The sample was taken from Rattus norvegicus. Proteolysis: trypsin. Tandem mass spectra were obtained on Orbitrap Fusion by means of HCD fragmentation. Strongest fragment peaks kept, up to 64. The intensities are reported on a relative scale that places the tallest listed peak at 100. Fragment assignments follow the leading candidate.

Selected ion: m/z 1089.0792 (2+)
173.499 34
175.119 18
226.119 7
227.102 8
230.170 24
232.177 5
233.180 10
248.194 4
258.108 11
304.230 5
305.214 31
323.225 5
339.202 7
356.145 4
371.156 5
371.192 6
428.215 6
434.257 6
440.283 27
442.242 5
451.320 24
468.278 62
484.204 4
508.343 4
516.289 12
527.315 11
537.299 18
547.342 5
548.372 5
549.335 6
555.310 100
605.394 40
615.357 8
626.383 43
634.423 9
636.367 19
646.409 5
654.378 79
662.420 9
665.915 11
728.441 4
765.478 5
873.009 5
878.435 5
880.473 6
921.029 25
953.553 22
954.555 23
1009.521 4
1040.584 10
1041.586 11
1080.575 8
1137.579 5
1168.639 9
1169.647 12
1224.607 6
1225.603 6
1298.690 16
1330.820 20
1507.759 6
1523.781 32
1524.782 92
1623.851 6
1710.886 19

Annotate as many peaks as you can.
175.119 is y1 +R, 516.289 is y5, 615.357 is y6 +V, 728.441 is y7 +L, 953.553 is y10 +PGA, 1040.584 is y11 +S, 1168.639 is y12 +Q, 1523.781 is y15 +PEE, 468.278 is b1 +(tmtpro)-Y, 555.310 is b2 +S, 654.378 is b3 +V, 880.473 is b5 +PE, 1009.521 is b6 +E, 1137.579 is b7 +Q, 1224.607 is b8 +S, 442.242 is y4-17, 537.299 is b2-18, 636.367 is b3-18, 440.283 is a1, 527.315 is a2, 626.383 is a3, 1080.575 is p-17^2, 226.119 is PGA internal, 227.102 is PE internal, 258.108 is EQ internal, 339.202 is PGAL internal, 356.145 is PEE internal, 484.204 is PEEQ internal, 305.214 is cleaved tag, 954.555 is y10 13C, 1041.586 is y11 13C, 1169.647 is y12 13C, 1225.603 is b8 13C

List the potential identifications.
(tmtpro)-YSVPEEQSPGALVGNVAR (confidence 0.99)

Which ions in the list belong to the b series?
b1, b2, b3, b5, b6, b7 and b8.